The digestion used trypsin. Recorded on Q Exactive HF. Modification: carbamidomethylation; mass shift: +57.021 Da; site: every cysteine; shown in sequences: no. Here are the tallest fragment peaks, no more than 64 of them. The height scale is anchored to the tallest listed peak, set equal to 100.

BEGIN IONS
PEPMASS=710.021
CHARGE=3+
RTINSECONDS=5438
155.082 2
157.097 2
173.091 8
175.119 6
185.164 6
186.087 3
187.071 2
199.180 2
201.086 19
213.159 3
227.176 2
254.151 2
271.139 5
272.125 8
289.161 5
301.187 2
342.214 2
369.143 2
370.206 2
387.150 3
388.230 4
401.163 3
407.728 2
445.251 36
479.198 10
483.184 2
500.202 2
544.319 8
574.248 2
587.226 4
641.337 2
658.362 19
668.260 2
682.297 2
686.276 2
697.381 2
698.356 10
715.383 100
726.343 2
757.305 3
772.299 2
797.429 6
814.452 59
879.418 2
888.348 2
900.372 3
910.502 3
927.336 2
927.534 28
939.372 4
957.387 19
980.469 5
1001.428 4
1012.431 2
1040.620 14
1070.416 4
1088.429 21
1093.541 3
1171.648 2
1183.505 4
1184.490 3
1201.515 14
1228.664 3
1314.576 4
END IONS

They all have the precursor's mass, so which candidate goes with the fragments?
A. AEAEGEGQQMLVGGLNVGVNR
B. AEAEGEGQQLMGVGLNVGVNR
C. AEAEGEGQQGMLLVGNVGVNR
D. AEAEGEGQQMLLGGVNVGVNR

Answer: C
b and y ions matched to peaks: 13 for A, 15 for B, 20 for C and 16 for D.

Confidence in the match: 99%
Fragment ions: 157.097: int(VG); 173.091: a2; 175.119: y1; 185.164: int(LV-CO); 186.087: int(GQ); 187.071: int(EG); 199.180: int(LL-CO); 201.086: b2; 213.159: int(LV); 227.176: int(LL); 271.139: int(VGN); 272.125: b3; 289.161: y2; 370.206: int(VGNV); 387.150: int(EAEG); 388.230: y3; 401.163: b4; 407.728: y8^2; 445.251: y4; 544.319: y5; 587.226: b6; 641.337: y6-NH3; 658.362: y6; 698.356: y7-NH3; 715.383: y7; 797.429: y8-NH3; 814.452: y8; 900.372: b9; 910.502: y9-NH3; 927.534: y9; 939.372: b10-H2O; 957.387: b10; 1040.620: y10; 1070.416: b11-H2O; 1088.429: b11; 1171.648: y11; 1183.505: b12-H2O; 1184.490: b12-NH3; 1201.515: b12